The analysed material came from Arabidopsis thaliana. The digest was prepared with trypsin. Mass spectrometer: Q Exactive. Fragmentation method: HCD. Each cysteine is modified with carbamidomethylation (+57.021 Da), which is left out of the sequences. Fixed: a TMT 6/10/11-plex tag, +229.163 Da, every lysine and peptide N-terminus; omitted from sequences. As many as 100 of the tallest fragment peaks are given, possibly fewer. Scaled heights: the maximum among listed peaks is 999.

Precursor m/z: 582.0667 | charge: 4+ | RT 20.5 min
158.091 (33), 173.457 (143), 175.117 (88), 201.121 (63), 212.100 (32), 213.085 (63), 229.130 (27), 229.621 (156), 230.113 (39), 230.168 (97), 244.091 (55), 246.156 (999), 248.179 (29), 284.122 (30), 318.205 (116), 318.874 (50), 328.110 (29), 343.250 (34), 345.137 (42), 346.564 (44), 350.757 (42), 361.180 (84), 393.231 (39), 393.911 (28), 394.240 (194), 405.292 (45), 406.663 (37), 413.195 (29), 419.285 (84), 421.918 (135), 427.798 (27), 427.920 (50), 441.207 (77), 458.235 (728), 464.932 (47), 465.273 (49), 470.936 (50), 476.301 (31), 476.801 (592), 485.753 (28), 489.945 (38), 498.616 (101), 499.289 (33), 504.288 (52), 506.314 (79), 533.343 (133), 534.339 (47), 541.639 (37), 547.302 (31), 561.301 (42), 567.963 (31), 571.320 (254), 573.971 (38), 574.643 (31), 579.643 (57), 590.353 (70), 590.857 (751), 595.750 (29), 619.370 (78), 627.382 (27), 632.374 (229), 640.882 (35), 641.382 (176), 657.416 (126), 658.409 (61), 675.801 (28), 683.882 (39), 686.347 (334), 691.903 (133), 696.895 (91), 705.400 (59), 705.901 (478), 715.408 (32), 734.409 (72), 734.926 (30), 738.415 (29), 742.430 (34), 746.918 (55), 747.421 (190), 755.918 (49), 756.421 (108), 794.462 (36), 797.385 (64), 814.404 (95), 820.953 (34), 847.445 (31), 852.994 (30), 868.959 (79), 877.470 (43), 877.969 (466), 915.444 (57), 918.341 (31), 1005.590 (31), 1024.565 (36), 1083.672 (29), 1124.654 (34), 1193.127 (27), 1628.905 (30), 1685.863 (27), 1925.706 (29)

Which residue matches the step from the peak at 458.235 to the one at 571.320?
The spacing comes out at 113.085. That corresponds to leucine or isoleucine (L/I), residue mass 113.084.

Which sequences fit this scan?
IKHDIDTETQDIPDAR
Confidence in the match: confident

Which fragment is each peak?
158.091 is y1-NH3 | 175.117 is y1 | 212.100 is internal TQ-H2O | 213.085 is internal PD | 229.130 is y2-NH3 | 229.621 is y4^2+ | 230.113 is internal TQ | 230.168 is whole tag | 244.091 is internal QD | 246.156 is y2 | 284.122 is internal PDA | 318.205 is b4^3+ | 343.250 is b1 | 345.137 is internal TQD | 350.757 is b2^2+ | 361.180 is y3 | 394.240 is b6^3+ | 419.285 is b3^2+ | 427.920 is b7^3+ | 441.207 is y4-NH3 | 458.235 is y4 | 470.936 is b8^3+ | 476.801 is b4^2+ | 533.343 is b5^2+ | 547.302 is b10^3+ | 571.320 is y5 | 590.857 is b6^2+ | 632.374 is b7-H2O^2+ | 641.382 is b7^2+ | 686.347 is y6 | 696.895 is b8-H2O^2+ | 705.901 is b8^2+ | 747.421 is b9-H2O^2+ | 756.421 is b9^2+ | 797.385 is y7-NH3 | 814.404 is y7 | 868.959 is b11-H2O^2+ | 877.969 is b11^2+ | 915.444 is y8

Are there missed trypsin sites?
Missed sites: 1, after K2.

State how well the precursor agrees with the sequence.
Since the calculated m/z is 582.0667, the error works out to 0.0 ppm.